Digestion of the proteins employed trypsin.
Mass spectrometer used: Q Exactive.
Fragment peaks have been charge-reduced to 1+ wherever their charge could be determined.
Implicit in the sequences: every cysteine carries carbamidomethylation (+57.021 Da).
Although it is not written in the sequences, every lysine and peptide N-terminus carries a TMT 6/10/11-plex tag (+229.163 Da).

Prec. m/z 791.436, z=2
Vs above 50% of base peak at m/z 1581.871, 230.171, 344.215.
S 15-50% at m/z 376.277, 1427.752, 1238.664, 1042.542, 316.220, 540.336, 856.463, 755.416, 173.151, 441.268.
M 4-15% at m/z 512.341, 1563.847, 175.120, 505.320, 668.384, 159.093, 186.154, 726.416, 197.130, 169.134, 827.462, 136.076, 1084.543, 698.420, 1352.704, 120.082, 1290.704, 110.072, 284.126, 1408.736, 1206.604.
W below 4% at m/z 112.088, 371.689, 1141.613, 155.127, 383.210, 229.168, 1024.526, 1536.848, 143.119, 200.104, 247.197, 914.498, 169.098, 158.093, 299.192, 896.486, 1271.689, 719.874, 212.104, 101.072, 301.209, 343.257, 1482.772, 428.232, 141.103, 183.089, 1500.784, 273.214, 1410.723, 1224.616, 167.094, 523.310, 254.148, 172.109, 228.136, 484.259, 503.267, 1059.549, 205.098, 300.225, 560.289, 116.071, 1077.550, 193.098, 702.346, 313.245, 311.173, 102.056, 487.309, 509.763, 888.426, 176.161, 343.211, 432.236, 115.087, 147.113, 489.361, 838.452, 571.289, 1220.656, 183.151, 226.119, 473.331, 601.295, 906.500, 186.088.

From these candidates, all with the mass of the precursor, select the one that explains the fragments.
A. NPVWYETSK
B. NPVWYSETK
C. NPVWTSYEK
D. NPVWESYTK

C: NPVWTSYEK. Matched fragment ions of the b and y series: 10 for A, 10 for B, 15 for C and 10 for D.

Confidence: confident
Fragment assignments:
102.056	imm(E)
136.076	imm(Y)
159.093	imm(W)
169.134	internal PV-CO
197.130	internal PV
230.171	cleaved tag
316.220	a1
344.215	b1
376.277	y1
383.210	internal PVW
441.268	b2
484.259	internal PVWT
487.309	y2-H2O
505.320	y2
512.341	a3
523.310	b3-NH3
540.336	b3
571.289	internal PVWTS
668.384	y3
698.420	a4
726.416	b4
755.416	y4
827.462	b5
838.452	y5-H2O
856.463	y5
896.486	b6-H2O
914.498	b6
1024.526	y6-H2O
1042.542	y6
1059.549	b7-H2O
1141.613	y7
1206.604	b8
1220.656	y8-H2O
1238.664	y8
1581.871	parent